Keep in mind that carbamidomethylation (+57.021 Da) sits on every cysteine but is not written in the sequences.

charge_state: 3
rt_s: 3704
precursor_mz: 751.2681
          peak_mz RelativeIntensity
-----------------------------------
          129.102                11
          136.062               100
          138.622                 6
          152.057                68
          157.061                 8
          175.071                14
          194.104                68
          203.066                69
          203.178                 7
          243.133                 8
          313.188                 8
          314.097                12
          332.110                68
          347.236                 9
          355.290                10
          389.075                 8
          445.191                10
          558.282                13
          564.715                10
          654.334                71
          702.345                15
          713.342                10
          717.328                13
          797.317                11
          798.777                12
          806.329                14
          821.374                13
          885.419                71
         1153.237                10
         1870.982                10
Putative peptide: SDELLGS(+79.97)DDS(+79.97)HDGESESNAK
Confidence: 50%
Other possibilities: SDELLGSDDSHDGES(+79.97)ES(+79.97)NAK, 15%; SDELLGSDDS(+79.97)HDGES(+79.97)ESNAK, 5%; SDELLGSDDS(+79.97)HDGESES(+79.97)NAK, 5%
The peaks do not settle the modification site.
Observed mass: 2250.782 Da
Peaks accounted for (first sequence): y1-H2O at 129.10, a2 at 175.07, b2 at 203.07, b3-H2O at 314.10, b3 at 332.11, b4 at 445.19, b5 at 558.28, y15-H3PO4++ at 798.78, y8 at 821.37

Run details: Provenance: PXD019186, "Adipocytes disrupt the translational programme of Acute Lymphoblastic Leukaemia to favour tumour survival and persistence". The biological material was derived from Homo sapiens. Sample details: strain: Nalm-6; material: leukaemia cells isolated from co-culture; health: acute lymphoblastic leukaemia; medium: RPMI 1640 with 10% FBS; extract: phosphopeptides (TiO2 enrichment). The proteins underwent trypsin digestion. Instrument: Q Exactive.